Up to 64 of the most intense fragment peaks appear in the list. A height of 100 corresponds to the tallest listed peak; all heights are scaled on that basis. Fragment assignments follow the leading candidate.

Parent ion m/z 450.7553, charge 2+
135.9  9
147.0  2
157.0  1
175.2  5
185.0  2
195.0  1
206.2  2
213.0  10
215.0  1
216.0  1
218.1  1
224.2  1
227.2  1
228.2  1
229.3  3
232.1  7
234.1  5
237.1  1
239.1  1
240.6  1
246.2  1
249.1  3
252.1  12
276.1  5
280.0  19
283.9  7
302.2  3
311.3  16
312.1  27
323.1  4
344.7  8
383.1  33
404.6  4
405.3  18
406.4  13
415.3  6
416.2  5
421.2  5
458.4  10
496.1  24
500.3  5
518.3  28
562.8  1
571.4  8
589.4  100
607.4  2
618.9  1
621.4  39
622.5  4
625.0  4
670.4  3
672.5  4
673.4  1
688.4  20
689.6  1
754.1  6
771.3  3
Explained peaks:
- y2 +EK, 276.1
- y3 +E, 405.3
- y4 +L, 518.3
- y5 +A, 589.4
- y6 +V, 688.4
- y6 2+, 344.7
- b2 +(+27.99)-AL, 213.0
- b3 +V, 312.1
- b4 +A, 383.1
- b5 +L, 496.1
- y4-H2O, 500.3
- y6-H2O, 670.4
- a2, 185.0
- y6 isotope, 689.6
Best match: (+27.99)-ALVALEEK (85%)
Mods: formylation on the N-terminus
Formula: C40H69N9O14
Intensity explained: 56%
Source protein: Ribonuclease R (rnr, O32231)
Protein's organism: Bacillus subtilis
Measured neutral mass: 899.496 Da

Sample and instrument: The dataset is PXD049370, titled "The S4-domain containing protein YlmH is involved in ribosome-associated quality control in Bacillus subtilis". Sample: Bacillus subtilis subsp. subtilis str. 168. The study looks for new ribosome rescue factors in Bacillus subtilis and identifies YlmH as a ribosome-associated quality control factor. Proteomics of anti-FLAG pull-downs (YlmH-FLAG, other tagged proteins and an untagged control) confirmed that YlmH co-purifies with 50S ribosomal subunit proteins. Experimental condition: strain: 168; material: cells; medium: LB; extract: anti-FLAG affinity pull-down, in-gel tryptic digest. Digestion was done with trypsin. Mass spectrometer: Q Exactive Plus. MS2 resolution: low (0.5 m/z tolerance).